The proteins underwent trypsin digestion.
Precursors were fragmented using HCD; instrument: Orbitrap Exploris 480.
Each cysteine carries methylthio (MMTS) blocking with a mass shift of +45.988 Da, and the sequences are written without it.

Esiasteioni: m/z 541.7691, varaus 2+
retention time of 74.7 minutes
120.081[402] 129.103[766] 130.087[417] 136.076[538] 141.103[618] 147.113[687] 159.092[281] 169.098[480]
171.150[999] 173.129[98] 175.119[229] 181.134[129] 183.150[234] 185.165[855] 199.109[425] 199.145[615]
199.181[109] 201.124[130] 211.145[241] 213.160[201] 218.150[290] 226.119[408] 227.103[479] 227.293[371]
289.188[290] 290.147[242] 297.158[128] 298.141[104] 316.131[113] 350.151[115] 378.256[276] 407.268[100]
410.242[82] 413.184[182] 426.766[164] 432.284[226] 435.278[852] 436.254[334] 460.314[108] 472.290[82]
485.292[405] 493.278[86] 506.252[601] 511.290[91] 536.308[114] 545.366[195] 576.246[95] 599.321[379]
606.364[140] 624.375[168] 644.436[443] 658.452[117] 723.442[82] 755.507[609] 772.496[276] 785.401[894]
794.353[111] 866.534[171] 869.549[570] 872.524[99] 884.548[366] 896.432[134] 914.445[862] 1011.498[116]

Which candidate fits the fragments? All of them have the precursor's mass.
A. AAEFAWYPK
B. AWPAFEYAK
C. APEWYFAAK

It's C: APEWYFAAK.

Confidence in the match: 99%
Fragment assignments:
immonium F: 120.081
y1-H2O: 129.103
y1-NH3: 130.087
immonium Y: 136.076
a2: 141.103
y1: 147.113
immonium W: 159.092
b2: 169.098
y2-NH3: 201.124
y2: 218.150
y3: 289.188
b3: 298.141
int PEW: 413.184
y4: 436.254
y8^2: 506.252
int PEWY: 576.246
y5: 599.321
y6: 785.401
b6: 794.353
y7-H2O: 896.432
y7: 914.445
y8: 1011.498